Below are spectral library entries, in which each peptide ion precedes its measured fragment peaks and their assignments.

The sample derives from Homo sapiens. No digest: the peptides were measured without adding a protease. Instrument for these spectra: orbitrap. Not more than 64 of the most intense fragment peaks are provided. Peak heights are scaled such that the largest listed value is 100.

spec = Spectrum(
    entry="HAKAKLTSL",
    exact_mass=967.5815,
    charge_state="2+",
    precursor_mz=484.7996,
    mz=[968.598, 837.501, 831.531, 762.715, 760.495, 750.464, 732.458, 700.437, 682.417, 672.358, 649.413, 631.396, 629.401, 627.348, 613.403, 561.362, 542.366, 536.333, 519.289, 518.270, 512.352, 441.320, 428.257, 423.307, 410.245, 408.237, 399.270, 390.223, 375.736, 366.731, 328.233, 320.181, 316.206, 313.221, 304.378, 240.135, 222.126, 219.518, 219.134, 215.138, 209.104, 205.097, 201.124, 200.139, 189.088, 187.144, 182.081, 181.109, 173.129, 165.055, 164.082, 161.092, 138.067, 136.087, 136.076, 132.102, 129.103, 120.082, 110.072, 86.097, 84.082, 84.045, 74.061, 70.066],
    rel=[50, 13, 24, 2, 35, 4, 2, 3, 2, 2, 7, 10, 2, 2, 8, 3, 3, 5, 2, 8, 4, 4, 5, 2, 2, 2, 2, 3, 10, 2, 2, 6, 3, 2, 2, 2, 3, 3, 20, 3, 59, 3, 2, 5, 12, 2, 2, 23, 3, 2, 2, 2, 7, 2, 6, 7, 30, 2, 100, 24, 25, 2, 2, 8],
    annotation=["", "b8", "y8", "", "y7", "b7", "b7-H2O", "", "", "", "b6", "", "", "", "", "y5", "", "b5", "", "", "", "int KAKL", "", "", "b8-H2O²⁺", "b4", "int AKAK", "b4-H2O", "b7²⁺", "b7-H2O²⁺", "int KAK", "y3", "b6-H2O²⁺", "int AKL", "", "", "", "", "y2", "int LT", "b2", "", "y2-H2O", "int AK", "int TS", "int LT-CO", "", "a2", "", "", "", "int TS-CO", "", "", "", "y1", "", "", "immonium H", "immonium L/I", "immonium K-NH3", "", "immonium T", ""]
)
Match probability: 0.99

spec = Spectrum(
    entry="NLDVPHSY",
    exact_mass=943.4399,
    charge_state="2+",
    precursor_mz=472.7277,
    mz=[910.393, 840.390, 717.315, 699.311, 659.312, 649.347, 602.292, 536.246, 503.225, 485.213, 449.214, 446.696, 429.224, 427.148, 421.214, 420.697, 416.155, 411.693, 406.173, 391.201, 388.160, 365.162, 343.162, 338.173, 334.187, 331.113, 326.137, 322.151, 321.647, 309.155, 309.107, 307.137, 284.121, 269.113, 241.121, 235.119, 229.117, 228.135, 225.098, 218.438, 211.108, 207.124, 201.122, 200.139, 183.113, 182.128, 182.081, 171.114, 157.096, 155.118, 146.313, 141.102, 138.091, 136.076, 132.101, 129.102, 120.081, 110.072, 88.040, 87.056, 86.097, 84.082, 72.081, 70.066],
    rel=[6, 11, 17, 3, 5, 1, 9, 3, 67, 25, 6, 1, 5, 4, 3, 3, 10, 2, 21, 2, 4, 2, 5, 4, 1, 6, 2, 8, 2, 1, 4, 2, 2, 6, 1, 57, 1, 18, 4, 3, 5, 10, 4, 100, 23, 1, 5, 1, 2, 12, 2, 4, 1, 10, 1, 2, 2, 8, 33, 11, 52, 3, 12, 14],
    annotation=["", "", "y6", "y6-H2O", "b6-NH3", "", "y5", "", "y4", "y4-H2O", "int DVPH", "", "", "", "", "", "", "", "y3", "", "y3-H2O", "", "b3", "", "int VPH", "", "b3-NH3", "int PHS", "", "", "", "", "", "y2", "", "int PH", "int LD", "b2", "int HS", "", "b2-NH3", "int PH-CO", "int LD-CO", "a2", "", "", "y1", "", "", "", "", "", "", "immonium Y", "", "", "", "immonium H", "immonium D", "a1", "immonium L/I", "", "immonium V", "immonium P"]
)
Match probability: 0.99

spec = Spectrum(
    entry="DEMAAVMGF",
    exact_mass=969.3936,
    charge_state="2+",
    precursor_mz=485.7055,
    mz=[617.262, 518.194, 501.203, 500.184, 490.202, 447.155, 442.191, 402.134, 387.151, 385.155, 376.118, 373.189, 358.163, 354.148, 345.195, 316.113, 314.117, 274.122, 245.077, 242.150, 231.116, 223.108, 217.082, 205.097, 203.122, 203.084, 199.072, 189.070, 183.934, 181.061, 177.103, 175.090, 166.086, 161.074, 146.034, 143.083, 136.076, 132.102, 129.103, 120.082, 110.071, 105.970, 104.054, 102.056, 101.072, 88.040, 86.097, 84.082, 84.045, 74.061, 72.082, 70.066],
    rel=[5, 24, 3, 3, 3, 19, 3, 3, 4, 3, 20, 3, 3, 11, 4, 3, 4, 11, 53, 12, 6, 67, 26, 2, 7, 4, 4, 11, 2, 2, 29, 2, 100, 2, 2, 2, 2, 2, 2, 78, 2, 1, 54, 3, 2, 1, 27, 2, 4, 3, 18, 5],
    annotation=["b6", "b5", "", "b5-H2O", "", "b4", "", "", "", "", "b3", "int MAAV", "", "y3", "", "", "", "int MAA", "b2", "int AAV", "int VM", "y2", "a2", "y2-H2O", "int VM-CO", "int MA", "", "int MG", "", "", "", "int MA-CO", "y1", "int MG-CO", "", "int AA", "", "", "", "immonium F", "", "", "immonium M", "immonium E", "", "a1", "", "", "immonium E-H2O", "", "immonium V", ""]
)
Match probability: 0.99

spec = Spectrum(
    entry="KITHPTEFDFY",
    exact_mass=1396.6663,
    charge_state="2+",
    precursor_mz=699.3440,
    mz=[1216.601, 1188.613, 1069.535, 1051.507, 954.506, 941.432, 926.500, 918.384, 900.369, 828.352, 807.435, 737.318, 727.304, 709.311, 681.425, 678.402, 677.410, 671.447, 590.246, 535.266, 493.197, 480.293, 475.225, 462.286, 452.297, 404.222, 395.220, 380.192, 374.135, 369.261, 345.141, 329.150, 328.151, 310.140, 295.167, 293.114, 277.117, 263.103, 239.115, 235.107, 231.098, 221.140, 218.015, 215.140, 203.103, 201.124, 199.108, 199.071, 189.087, 187.144, 186.124, 182.082, 171.113, 165.055, 159.091, 147.045, 142.123, 136.076, 129.102, 120.081, 119.050, 110.072, 102.056, 101.072],
    rel=[11, 5, 47, 4, 3, 4, 2, 4, 1, 6, 6, 3, 2, 1, 3, 2, 2, 1, 15, 7, 2, 31, 2, 2, 6, 1, 2, 2, 2, 5, 1, 21, 4, 3, 2, 2, 1, 9, 8, 11, 3, 2, 4, 3, 2, 2, 3, 2, 3, 4, 2, 40, 1, 22, 3, 1, 3, 42, 28, 100, 2, 12, 2, 1],
    annotation=["b10", "a10", "b9", "", "b8", "", "", "y7", "y7-H2O", "", "b7", "int PTEFDF", "", "", "", "b6", "", "", "int PTEFD", "b9²⁺", "int TEFD", "b4", "", "b4-H2O", "a4", "b7²⁺", "b7-H2O²⁺", "", "", "", "", "y2", "int PTE", "int PTE-H2O", "", "", "int EF", "int FD", "int TH", "int FD-CO", "int TE", "", "", "int IT", "int TE-CO", "", "int PT", "", "", "int IT-CO", "", "y1", "int PT-CO", "", "", "", "", "immonium Y", "", "immonium F", "", "immonium H", "immonium E", ""]
)
Match probability: 0.99